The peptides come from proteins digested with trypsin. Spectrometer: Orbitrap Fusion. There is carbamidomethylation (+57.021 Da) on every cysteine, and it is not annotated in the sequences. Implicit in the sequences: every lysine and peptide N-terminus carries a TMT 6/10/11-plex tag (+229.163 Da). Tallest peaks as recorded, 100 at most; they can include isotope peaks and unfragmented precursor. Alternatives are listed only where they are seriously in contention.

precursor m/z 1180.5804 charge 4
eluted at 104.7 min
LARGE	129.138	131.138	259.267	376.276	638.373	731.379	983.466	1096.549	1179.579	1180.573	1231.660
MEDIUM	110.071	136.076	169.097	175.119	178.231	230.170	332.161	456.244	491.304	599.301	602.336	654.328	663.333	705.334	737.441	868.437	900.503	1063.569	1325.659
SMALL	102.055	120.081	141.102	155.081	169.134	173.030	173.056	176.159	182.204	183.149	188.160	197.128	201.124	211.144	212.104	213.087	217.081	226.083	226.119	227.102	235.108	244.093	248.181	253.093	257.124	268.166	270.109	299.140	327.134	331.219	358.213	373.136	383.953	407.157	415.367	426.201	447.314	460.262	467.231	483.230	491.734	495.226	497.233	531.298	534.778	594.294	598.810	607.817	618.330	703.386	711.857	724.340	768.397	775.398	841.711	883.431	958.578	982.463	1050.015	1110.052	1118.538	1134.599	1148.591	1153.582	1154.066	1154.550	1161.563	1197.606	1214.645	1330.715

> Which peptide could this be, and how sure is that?
* ETAAEHDITQPIFVDSDHALTDAFENEYVPAYYVFDK | very high, 98%

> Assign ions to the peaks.
376.276 = y1, 491.304 = y2, 638.373 = y3, 737.441 = y4, 900.503 = y5, 1063.569 = y6, 1134.599 = y7, 1231.660 = y8, 460.262 = b2, 531.298 = b3, 602.336 = b4, 731.379 = b5, 868.437 = b6, 983.466 = b7, 1096.549 = b8, 1197.606 = b9, 599.301 = b9++, 1325.659 = b10, 663.333 = b10++, 711.857 = b11++, 768.397 = b12++, 1050.015 = b17++, 1118.538 = b18++, 1154.066 = b19++, 607.817 = y8-NH3++, 483.230 = b7-H2O++, 654.328 = b10-H2O++, 331.219 = a1, 703.386 = a5, 1180.573 = prec++++, 141.102 = internal PA-CO, 169.097 = internal PA, 169.134 = internal VP-CO, 183.149 = internal PI-CO, 197.128 = internal VP, 211.144 = internal PI, 217.081 = internal TD, 226.083 = internal EN-H2O, 226.119 = internal QP, 235.108 = internal AY, 244.093 = internal EN, 253.093 = internal HD, 268.166 = internal VPA, 299.140 = internal YY-CO, 327.134 = internal YY, 332.161 = internal PAY, 358.213 = internal PIF, 373.136 = internal ENE, 407.157 = internal NEY, 426.201 = internal YYV, 495.226 = internal PAYY, 594.294 = internal PAYYV, 102.055 = Imm-E, 110.071 = Imm-H, 120.081 = Imm-F, 136.076 = Imm-Y, 230.170 = whole tag, 129.138 = reporter, 131.138 = reporter

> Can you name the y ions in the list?
y1, y2, y3, y4, y5, y6, y7 and y8.

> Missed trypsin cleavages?
No site was missed.

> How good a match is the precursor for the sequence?
Using the theoretical m/z of 1180.5759, one obtains an error of +3.8 ppm.

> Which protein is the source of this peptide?
Thiol-disulfide oxidoreductase YkuV (ykuV, O31699), residues 83 to 119.